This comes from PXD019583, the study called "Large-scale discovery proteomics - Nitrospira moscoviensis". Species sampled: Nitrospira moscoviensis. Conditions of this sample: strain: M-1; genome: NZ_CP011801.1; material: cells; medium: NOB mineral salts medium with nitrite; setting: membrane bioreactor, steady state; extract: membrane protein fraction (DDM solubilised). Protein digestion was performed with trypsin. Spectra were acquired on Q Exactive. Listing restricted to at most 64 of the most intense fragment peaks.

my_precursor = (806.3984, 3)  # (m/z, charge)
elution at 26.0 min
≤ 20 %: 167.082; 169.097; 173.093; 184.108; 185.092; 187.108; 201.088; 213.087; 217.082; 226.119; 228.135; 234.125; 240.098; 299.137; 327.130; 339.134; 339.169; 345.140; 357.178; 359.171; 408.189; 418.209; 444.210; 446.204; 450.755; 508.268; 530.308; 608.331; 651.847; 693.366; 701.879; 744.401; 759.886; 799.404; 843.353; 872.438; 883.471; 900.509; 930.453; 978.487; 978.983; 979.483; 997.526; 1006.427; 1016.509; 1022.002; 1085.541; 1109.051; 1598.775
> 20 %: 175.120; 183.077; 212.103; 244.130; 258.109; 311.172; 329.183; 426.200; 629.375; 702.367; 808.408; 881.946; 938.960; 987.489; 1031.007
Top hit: EAGVSPNFPDTSLSN[Deamidated]RDVAGGGLR
Conf.: 99%
Other candidates: none
Mods: deamidation on N15; Chemical formula: C101H161N31O38; Cleavages seen: 17 of 23; Organism: Nitrospira moscoviensis; Observed mass: 2416.173 Da
Marked peaks: 987.489 -> y19 2+ | 212.103 -> internal PN | 808.408 -> y16 2+ | 702.367 -> y14 2+ | 183.077 -> b2-H2O | 1031.007 -> y20 2+ | 258.109 -> b3 | 175.120 -> y1 | 629.375 -> y7 | 426.200 -> b5-H2O | 881.946 -> y17 2+ | 244.130 -> internal GVS | 329.183 -> a4 | 938.960 -> y18 2+ | 359.171 -> internal PNF | 900.509 -> y9 | 173.093 -> a2 | 201.088 -> b2 | 299.137 -> internal SPN | 979.483 -> y19-NH3 2+ isotope | 450.755 -> y9 2+ | 185.092 -> internal SP | 446.204 -> internal SPNF | 226.119 -> internal GVS-H2O | 187.108 -> internal VS | 339.169 -> b4-H2O | 1022.002 -> y20-H2O 2+ | 744.401 -> y8 | 240.098 -> b3-H2O | 883.471 -> y9-NH3 | 1085.541 -> y11-NH3 | 530.308 -> y6 | 930.453 -> y18-NH3 2+ | 693.366 -> y14-H2O 2+ | 978.983 -> y19-NH3 2+ | 651.847 -> y13 2+ | 1598.775 -> y16-NH3 | 167.082 -> internal SP-H2O | 184.108 -> internal PN-CO | 357.178 -> b4 | 508.268 -> y10 2+ | 759.886 -> y15 2+ | 799.404 -> y16-H2O 2+ | 213.087 -> internal PD | 997.526 -> y10-H2O | 1109.051 -> y22 2+ | 217.082 -> internal DT | 169.097 -> internal VS-H2O | 228.135 -> internal AGV | 608.331 -> y12 2+ | 978.487 -> y19-H2O 2+ | 444.210 -> b5